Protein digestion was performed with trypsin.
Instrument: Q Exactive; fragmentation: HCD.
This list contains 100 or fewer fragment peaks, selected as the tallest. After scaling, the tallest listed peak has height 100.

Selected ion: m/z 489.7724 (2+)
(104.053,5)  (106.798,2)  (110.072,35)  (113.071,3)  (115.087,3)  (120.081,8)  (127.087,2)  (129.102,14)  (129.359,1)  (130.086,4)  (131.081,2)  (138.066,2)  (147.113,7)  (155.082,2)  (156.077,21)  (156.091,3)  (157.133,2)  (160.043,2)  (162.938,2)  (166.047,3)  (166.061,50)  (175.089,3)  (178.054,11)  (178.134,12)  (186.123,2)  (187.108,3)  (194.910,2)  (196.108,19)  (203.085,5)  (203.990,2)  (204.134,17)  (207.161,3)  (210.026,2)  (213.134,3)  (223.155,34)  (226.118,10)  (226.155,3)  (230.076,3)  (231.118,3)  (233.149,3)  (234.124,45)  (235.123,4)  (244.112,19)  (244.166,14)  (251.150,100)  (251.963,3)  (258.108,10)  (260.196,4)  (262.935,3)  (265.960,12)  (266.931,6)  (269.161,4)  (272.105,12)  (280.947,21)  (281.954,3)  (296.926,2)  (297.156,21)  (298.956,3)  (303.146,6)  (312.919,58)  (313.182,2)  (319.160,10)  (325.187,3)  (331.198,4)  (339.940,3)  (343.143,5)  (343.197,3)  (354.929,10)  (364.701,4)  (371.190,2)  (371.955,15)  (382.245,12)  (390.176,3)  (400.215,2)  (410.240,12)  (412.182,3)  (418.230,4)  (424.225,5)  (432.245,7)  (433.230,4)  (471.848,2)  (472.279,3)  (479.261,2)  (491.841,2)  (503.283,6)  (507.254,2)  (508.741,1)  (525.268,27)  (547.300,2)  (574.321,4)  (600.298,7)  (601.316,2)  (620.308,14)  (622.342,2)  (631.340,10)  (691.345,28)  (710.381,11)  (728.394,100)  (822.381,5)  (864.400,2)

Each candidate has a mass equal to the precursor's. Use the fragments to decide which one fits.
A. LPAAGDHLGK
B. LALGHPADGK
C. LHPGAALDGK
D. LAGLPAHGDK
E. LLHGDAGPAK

Answer: C

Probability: 0.99
Assigned peaks:
  110.072 imm. H
  129.102 y1-H2O
  130.086 y1-NH3
  147.113 y1
  186.123 y2-H2O
  187.108 y2-NH3
  204.134 y2
  223.155 a2
  226.118 int. PGA
  251.150 b2
  297.156 int. PGAA
  319.160 y3
  364.701 y8++
  371.190 int. AALD
  410.240 int. PGAAL
  424.225 y9-H2O++
  432.245 y4
  433.230 y9++
  503.283 y5
  525.268 int. PGAALD
  547.300 b6
  574.321 y6
  631.340 y7
  710.381 y8-H2O
  728.394 y8